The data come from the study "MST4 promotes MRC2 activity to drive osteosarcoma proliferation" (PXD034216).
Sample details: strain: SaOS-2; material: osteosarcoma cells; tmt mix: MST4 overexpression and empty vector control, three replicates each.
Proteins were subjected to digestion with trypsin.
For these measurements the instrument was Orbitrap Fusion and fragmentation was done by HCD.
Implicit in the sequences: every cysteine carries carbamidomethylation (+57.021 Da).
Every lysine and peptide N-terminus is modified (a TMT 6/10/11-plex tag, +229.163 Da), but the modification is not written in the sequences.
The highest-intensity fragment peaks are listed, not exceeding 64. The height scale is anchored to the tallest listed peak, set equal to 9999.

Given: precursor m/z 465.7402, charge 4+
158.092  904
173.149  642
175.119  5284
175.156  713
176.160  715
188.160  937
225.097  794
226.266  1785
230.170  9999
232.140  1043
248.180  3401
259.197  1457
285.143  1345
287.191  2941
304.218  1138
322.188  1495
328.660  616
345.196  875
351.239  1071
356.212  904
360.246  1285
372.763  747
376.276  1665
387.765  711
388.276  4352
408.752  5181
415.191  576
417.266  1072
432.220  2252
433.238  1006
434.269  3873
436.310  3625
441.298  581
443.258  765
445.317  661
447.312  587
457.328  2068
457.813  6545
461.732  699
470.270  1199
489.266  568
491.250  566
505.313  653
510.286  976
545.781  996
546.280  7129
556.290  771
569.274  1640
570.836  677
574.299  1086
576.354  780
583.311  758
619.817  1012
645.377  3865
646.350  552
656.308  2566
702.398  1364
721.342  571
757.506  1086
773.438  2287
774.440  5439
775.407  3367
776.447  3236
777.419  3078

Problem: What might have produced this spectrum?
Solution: KGGN[Deamidated]CDLSHQER (0.98)

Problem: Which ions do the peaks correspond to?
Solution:
* 158.092 = y1-NH3
* 175.119 = y1
* 230.170 = whole tag
* 285.143 = y4++
* 328.660 = y5++
* 351.239 = b3++
* 408.752 = b4++
* 415.191 = y3-NH3
* 432.220 = y3
* 546.280 = b6++
* 569.274 = y4
* 656.308 = y5